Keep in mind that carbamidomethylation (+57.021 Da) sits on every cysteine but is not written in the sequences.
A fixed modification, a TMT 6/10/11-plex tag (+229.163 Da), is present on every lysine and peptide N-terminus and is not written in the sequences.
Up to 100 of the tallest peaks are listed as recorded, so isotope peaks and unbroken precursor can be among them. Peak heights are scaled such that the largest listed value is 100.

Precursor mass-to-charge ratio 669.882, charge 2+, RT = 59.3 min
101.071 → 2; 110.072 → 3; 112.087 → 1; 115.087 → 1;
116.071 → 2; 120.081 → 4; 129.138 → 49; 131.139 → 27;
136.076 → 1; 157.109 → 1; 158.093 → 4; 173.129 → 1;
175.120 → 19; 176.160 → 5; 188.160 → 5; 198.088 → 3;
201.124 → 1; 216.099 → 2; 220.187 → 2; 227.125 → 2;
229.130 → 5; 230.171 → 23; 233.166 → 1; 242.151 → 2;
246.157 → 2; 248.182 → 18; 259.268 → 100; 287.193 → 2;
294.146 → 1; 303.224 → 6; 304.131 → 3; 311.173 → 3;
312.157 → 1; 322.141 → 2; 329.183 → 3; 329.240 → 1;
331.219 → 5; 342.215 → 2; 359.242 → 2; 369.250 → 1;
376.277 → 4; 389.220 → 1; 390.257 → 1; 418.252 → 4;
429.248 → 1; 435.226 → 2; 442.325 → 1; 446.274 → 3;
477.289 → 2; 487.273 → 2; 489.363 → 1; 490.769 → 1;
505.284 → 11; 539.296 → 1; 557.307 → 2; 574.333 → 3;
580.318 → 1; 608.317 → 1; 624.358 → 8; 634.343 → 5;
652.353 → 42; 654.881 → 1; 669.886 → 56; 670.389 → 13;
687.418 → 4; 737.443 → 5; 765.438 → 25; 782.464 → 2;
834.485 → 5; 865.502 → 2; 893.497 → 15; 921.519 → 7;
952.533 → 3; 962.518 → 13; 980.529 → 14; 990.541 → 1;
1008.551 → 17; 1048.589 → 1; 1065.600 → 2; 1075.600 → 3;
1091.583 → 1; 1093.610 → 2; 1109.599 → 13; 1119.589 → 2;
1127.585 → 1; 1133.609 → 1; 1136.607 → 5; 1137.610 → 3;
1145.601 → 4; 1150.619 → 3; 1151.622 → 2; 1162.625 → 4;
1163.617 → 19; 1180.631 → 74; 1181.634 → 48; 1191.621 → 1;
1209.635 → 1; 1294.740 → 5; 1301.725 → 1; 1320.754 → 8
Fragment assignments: 175.120 [y1], 246.157 [y2], 359.242 [y3], 446.274 [y4], 574.333 [y5], 687.418 [y6], 834.485 [y7], 921.519 [y8], 1008.551 [y9], 331.219 [b1], 418.252 [b2], 505.284 [b3], 652.353 [b4], 765.438 [b5], 893.497 [b6], 980.529 [b7], 1093.610 [b8], 157.109 [y1-18], 158.093 [y1-17], 229.130 [y2-17], 342.215 [y3-17], 429.248 [y4-17], 557.307 [y5-17], 990.541 [y9-18], 487.273 [b3-18], 634.343 [b4-18], 962.518 [b7-18], 1075.600 [b8-18], 303.224 [a1], 390.257 [a2], 477.289 [a3], 624.358 [a4], 737.443 [a5], 865.502 [a6], 952.533 [a7], 669.886 [parent(2+)], 304.131 [int SSF-18], 311.173 [int IQS-18], 322.141 [int SSF], 329.183 [int IQS], 389.220 [int FIQ], 435.226 [int SSFI], 101.071 [Q immonium], 112.087 [R-17 immonium], 120.081 [F immonium], 230.171 [cleaved tag], 129.138 [reporter ion], 131.139 [reporter ion], 670.389 [parent(2+) isotope]
Likeliest peptide: TSSFIQSLAR - secure
Mods: only the fixed ones | Elemental formula: C56[13C]4H100N15[15N]O18 | Calculated mass: 1337.7506 Da | Matched intensity: 54% | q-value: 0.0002 | Species: Bacillus subtilis | Order taken from the database: none

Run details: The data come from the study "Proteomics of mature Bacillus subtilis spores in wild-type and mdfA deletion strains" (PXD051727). The biological material was derived from Bacillus subtilis PY79. Sample conditions: strain: PY79; material: mature spores; extract: high pH reversed-phase peptide fraction; fraction: 8. The protease used was trypsin. Data were collected on Orbitrap Fusion.